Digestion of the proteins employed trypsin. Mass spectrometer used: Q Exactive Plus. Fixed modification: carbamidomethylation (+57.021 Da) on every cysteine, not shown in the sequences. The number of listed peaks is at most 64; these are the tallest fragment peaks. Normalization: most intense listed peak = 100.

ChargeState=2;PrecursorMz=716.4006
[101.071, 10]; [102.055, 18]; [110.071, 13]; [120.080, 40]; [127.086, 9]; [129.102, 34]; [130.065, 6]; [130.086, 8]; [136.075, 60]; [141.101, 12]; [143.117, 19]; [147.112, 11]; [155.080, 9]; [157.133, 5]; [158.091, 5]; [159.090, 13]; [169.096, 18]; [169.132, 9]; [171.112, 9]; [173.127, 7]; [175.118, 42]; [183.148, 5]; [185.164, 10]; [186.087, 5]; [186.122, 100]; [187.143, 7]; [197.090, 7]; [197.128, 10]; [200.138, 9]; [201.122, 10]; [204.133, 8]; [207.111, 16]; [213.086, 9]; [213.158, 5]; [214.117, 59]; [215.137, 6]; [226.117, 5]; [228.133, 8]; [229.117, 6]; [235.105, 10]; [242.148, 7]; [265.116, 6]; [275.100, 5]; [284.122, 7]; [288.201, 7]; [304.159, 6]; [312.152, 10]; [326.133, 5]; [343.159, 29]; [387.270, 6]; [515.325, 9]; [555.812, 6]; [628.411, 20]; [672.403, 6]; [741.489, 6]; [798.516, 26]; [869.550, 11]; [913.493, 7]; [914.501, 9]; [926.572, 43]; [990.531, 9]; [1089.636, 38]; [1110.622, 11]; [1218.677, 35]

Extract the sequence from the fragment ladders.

The neutral mass of the precursor (m/z 716.4006, 2+) is 1430.787 Da.

y fragments, read from the C-terminus, starting with one water and one proton (19.018):
y1 175.118: +156.100 = R
y2 288.201: +113.083 = L/I
y3 387.270: +99.069 = V
y4 515.325: +128.055 = Q
y5 628.411: +113.086 = L/I
y6 741.489: +113.078 = L/I
y7 798.516: +57.027 = G
y8 869.550: +71.034 = A
y9 926.572: +57.022 = G
y10 1089.636: +163.064 = Y
y11 1218.677: +129.041 = E
Step from the final y ion to the whole peptide (MH+): 213.12 = a mass that would fit G + R, or N + V

b ladder as read from the N-terminus, with a proton (1.007) as the base:
b2 214.117: +213.110 = a mass that would fit G + R, or N + V
b3 343.159: +129.042 = E

So far the sequence reads {213.110}EYGAGLLQVLR, with masses in place of the unread parts. Any L could be I.

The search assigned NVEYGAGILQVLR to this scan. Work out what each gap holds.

Gap 213.110 -> NV (213.111)
The whole peptide comes to 1430.788 Da, against 1430.787 measured.

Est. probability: 0.99
Annotation: imm. Q = 101.071; imm. E = 102.055; imm. Y = 136.075; int. GI-CO = 143.117; y1-NH3+ = 158.091; int. GI = 171.112; y1+ = 175.118; int. VL-CO = 185.164; int. GAG = 186.087; a2+ = 186.122; b2-NH3+ = 197.090; int. QV-CO = 200.138; int. VE-CO = 201.122; int. VL = 213.158; b2+ = 214.117; int. QV = 228.133; int. VE = 229.117; int. LQ = 242.148; y2+ = 288.201; b3-NH3+ = 326.133; b3+ = 343.159; y3+ = 387.270; y4+ = 515.325; y5+ = 628.411; y6+ = 741.489; y7+ = 798.516; y8+ = 869.550; y9+ = 926.572; y10+ = 1089.636; y11+ = 1218.677